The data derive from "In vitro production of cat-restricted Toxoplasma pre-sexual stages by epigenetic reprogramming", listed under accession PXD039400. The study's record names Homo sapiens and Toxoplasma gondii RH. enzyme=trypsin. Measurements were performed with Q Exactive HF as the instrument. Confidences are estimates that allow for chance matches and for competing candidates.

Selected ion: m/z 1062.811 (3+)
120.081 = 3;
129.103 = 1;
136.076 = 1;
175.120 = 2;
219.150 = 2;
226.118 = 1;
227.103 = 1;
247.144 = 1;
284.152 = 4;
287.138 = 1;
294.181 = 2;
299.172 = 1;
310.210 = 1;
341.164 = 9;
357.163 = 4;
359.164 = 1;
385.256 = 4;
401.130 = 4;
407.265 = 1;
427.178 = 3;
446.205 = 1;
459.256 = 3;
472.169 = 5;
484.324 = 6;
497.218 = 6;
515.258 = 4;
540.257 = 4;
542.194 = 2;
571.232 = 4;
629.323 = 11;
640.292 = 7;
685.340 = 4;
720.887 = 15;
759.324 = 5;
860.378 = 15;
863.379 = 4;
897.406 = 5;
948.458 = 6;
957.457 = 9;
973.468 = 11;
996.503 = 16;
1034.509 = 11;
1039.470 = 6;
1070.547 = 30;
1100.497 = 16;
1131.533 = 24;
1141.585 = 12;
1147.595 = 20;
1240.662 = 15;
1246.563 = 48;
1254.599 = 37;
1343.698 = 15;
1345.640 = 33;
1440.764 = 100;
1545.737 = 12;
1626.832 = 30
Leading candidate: VFDDSDGSC[+57.0215]SAQASLTSLVDASLTEDSSHGK
P(correct): 90%
Modified residues: carbamidomethylation on C9
Elemental formula: C129H204N36O56S
Calculated mass: 3185.3943 Da
Share of listed intensity explained: 33%
Bond coverage: 10 of 30
From protein: SAG-related sequence SRS59K (BN1205_000377, V4Z2X6)
Neutral mass: 3185.411 Da
Stretches of unproven order: V1-F2, D3-D6, G7-T16, S17-L18, A21-S22, E25-D26, S27-K31
Annotation: 1246.563 (y12) | 1254.599 (y25++) | 1345.640 (y13) | 1131.533 (y11) | 860.378 (y8) | 1545.737 (y15) | 973.468 (y9) | 759.324 (y7) | 515.258 (y5) | 120.081 (F immonium) | 219.150 (a2) | 247.144 (b2) | 287.138 (int(SAQ)) | 129.103 (y1-H2O)